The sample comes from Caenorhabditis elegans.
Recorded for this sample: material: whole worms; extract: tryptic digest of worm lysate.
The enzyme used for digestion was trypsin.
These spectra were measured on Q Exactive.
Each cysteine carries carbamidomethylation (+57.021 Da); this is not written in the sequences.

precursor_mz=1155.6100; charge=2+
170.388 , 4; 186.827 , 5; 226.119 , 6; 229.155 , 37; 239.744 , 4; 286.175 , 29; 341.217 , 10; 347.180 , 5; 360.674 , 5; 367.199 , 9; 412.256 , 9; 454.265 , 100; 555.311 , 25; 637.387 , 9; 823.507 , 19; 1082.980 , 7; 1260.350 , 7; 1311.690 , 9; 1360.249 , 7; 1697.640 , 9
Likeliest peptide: NLIAIAQVLEEGFNGWTPAGPL (90%)
Molecular formula: C107H164N26O31; Explained intensity: 75%; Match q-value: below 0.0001; Protein match: Amidase domain-containing protein (CELE_Y53F4B.18, Q9NAB7); Residues the ladder does not order: N1-I3, I5-V8, L9-W16, P18-A19, P21-L22
Fragment assignments: int. PAG 226.119; y2 229.155; y3 286.175; b3 341.217; b4 412.256; y5 454.265; y6 555.311; b8 823.507